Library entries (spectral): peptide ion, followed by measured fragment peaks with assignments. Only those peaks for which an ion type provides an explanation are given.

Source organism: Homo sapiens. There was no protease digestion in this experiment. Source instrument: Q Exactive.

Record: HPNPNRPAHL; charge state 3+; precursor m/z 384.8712
132.10(0.07) = y1+
184.11(0.06) = internal-PN-CO
212.10(0.21) = internal-PN
235.12(0.10) = b2+
254.16(0.01) = internal-RP
269.16(0.05) = y2+
325.20(0.01) = internal-RPA
331.15(0.06) = b3-H2O+
349.16(0.02) = b3+
368.20(0.02) = internal-PNR
437.25(0.04) = y4+
451.24(0.03) = y8-NH3++
536.29(0.03) = internal-PNRPA
579.30(0.03) = internal-PNPNR
593.35(0.02) = y5+
673.35(0.14) = internal-PNRPAH
707.39(0.03) = y6+
804.45(1.00) = y7+
856.45(0.23) = a8+
866.44(0.13) = b8-H2O+
884.45(0.49) = b8+
918.49(0.29) = y8+
993.51(0.23) = a9+
998.51(0.09) = y9-NH3+
1003.50(0.14) = b9-H2O+
1015.54(0.30) = y9+
1021.50(0.21) = b9+
1152.60(0.38) = parent+
Est. probability: 99%

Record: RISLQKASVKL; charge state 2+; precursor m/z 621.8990
260.20(0.06) = y2+
598.37(0.03) = b5+
726.46(0.03) = b6+
779.49(0.02) = b7-H2O+
797.50(0.04) = b7+
856.54(0.01) = a8+
884.53(0.04) = b8+
955.61(0.14) = a9+
965.59(0.02) = b9-H2O+
983.60(0.16) = b9+
1111.69(0.27) = b10+
1242.79(1.00) = parent+
Est. probability: 99%

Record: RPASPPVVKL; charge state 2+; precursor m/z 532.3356
228.17(0.08) = internal-VK
243.17(0.04) = y2-NH3+
260.20(0.22) = y2+
359.27(0.05) = y3+
412.23(0.03) = b4+
491.27(0.02) = b5-H2O+
509.28(0.08) = b5+
606.34(0.11) = b6+
652.44(0.01) = y6+
677.41(0.18) = a7+
705.40(0.64) = b7+
776.48(0.43) = a8+
786.46(0.01) = b8-H2O+
787.45(0.02) = b8-NH3+
804.47(1.00) = b8+
907.56(0.03) = y9+
932.56(0.04) = b9+
1063.67(0.73) = parent+
Est. probability: 99%